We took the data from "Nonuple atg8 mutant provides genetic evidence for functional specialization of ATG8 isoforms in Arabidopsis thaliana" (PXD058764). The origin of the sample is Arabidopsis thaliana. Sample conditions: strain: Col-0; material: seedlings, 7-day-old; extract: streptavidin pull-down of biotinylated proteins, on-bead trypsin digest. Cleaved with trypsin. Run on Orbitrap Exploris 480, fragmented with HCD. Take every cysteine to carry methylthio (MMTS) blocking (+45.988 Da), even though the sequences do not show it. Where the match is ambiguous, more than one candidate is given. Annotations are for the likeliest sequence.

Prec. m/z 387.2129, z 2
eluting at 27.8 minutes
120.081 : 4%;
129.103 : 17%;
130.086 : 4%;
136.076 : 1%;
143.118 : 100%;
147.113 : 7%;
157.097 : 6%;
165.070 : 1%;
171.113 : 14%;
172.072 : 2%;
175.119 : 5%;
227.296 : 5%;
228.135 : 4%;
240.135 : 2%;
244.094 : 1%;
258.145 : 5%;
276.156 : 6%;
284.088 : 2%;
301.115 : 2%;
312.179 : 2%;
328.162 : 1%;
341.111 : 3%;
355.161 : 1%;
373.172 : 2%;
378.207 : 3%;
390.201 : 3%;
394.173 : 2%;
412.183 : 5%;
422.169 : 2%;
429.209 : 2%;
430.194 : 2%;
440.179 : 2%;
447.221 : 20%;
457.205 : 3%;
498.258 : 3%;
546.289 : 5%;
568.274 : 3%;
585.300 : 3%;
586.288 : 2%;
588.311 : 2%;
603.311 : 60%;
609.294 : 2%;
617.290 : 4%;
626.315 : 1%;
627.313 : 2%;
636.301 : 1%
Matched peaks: 147.113 is y1, 276.156 is y2, 390.201 is y3, 447.221 is y4, 546.289 is y5, 603.311 is y6, 171.113 is b2, 228.135 is b3, 627.313 is b7, 129.103 is y1-H2O, 130.086 is y1-NH3, 258.145 is y2-H2O, 373.172 is y3-NH3, 429.209 is y4-H2O, 430.194 is y4-NH3, 585.300 is y6-H2O, 586.288 is y6-NH3, 143.118 is a2, 378.207 is precursor-H2O++, 157.097 is int. GV, 172.072 is int. GN, 244.094 is int. NE, 301.115 is int. GNE, 328.162 is int. GVGN
Peptide matches:
  GIGVGNEK: 0.99
PTMs: none | Calculated monoisotopic mass: 772.4079 Da | Precursor error: +4.3 ppm | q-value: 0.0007